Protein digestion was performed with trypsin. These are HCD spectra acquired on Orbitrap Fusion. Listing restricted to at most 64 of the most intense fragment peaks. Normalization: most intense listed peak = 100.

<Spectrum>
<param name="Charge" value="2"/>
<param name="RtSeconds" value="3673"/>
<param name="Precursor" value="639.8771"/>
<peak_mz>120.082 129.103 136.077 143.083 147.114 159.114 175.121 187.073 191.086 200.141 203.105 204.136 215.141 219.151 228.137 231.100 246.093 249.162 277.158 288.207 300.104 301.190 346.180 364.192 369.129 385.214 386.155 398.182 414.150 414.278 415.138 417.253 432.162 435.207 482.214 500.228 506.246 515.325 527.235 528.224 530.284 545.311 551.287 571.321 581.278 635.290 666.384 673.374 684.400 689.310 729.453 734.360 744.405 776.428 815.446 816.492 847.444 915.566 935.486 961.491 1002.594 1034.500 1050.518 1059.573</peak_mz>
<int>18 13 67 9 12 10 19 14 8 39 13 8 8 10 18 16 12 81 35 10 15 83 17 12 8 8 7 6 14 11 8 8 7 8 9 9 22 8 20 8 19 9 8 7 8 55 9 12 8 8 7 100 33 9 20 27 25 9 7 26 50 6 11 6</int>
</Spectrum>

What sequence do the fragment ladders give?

The neutral mass is 1277.740 Da for the 2+ precursor at m/z 639.8771.

y series, read from the C-terminus, beginning at water plus a proton (19.018):
y1 147.114: +128.096 = K
y2 204.136: +57.022 = G
y3 301.190: +97.054 = P
y4 414.278: +113.088 = L/I
y5 515.325: +101.047 = T
y7 729.453: +214.128 = a gap consistent with L/I + T
y8 816.492: +87.039 = S
y9 915.566: +99.074 = V
y10 1002.594: +87.028 = S
From the final y ion to the full peptide (MH+): 276.15 = a gap consistent with L/I + Y

b ions, from the N-terminus, starting at a proton (1.007):
b2 277.158: +276.151 = a gap consistent with L/I + Y
b3 364.192: +87.034 = S

What the steps support is <276.151>SVS<214.128>TLPGK; they leave the rest open. Each L may be isoleucine.

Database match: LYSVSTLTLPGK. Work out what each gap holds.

276.151: LY, 276.147 by calculation
214.128: TL, 214.132 by calculation
Peptide mass: 1277.723 Da (calculated).

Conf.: very strong, 99%
Peaks accounted for:
y3+: 301.19
a2+: 249.16
imm. Y: 136.08
y10+: 1002.59
b2+: 277.16
y8+: 816.49
b3-H2O+: 346.18
y1-H2O+: 129.10
y1+: 147.11
b3+: 364.19
y4+: 414.28
y9+: 915.57
y5+: 515.33
y2+: 204.14
y7+: 729.45
Further peaks fit a co-eluting peptide: EGMNIVEAMER (2+), giving y1+ 175.12, b2+ 187.07, b4+ 432.16, y3+ 435.21, y4+ 506.25, y5+ 635.29, y6+ 734.36, y7+ 847.44, y8+ 961.49